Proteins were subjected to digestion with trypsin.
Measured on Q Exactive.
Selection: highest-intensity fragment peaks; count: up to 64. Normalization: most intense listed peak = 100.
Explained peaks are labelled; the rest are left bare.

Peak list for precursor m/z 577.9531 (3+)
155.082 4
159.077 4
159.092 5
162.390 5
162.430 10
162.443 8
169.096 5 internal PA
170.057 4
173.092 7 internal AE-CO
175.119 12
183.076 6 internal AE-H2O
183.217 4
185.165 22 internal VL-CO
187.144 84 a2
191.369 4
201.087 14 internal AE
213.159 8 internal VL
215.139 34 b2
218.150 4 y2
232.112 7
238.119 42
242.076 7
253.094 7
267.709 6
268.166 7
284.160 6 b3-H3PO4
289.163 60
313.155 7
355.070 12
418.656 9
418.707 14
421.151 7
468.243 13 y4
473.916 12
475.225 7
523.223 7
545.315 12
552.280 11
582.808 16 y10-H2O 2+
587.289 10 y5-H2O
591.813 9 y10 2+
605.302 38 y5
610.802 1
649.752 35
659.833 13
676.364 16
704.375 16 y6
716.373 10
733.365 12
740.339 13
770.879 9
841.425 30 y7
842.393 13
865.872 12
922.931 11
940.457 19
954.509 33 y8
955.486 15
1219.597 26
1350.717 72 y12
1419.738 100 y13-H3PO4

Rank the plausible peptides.
TLS(ph)PAEVLHVHSYAK
Estimated confidence: firm, 98%
Alternatives: none

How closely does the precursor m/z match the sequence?
-1.0 ppm, based on a calculated m/z of 577.9537.

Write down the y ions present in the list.
y2, y4, y5, y6, y7, y8, y10 and y12.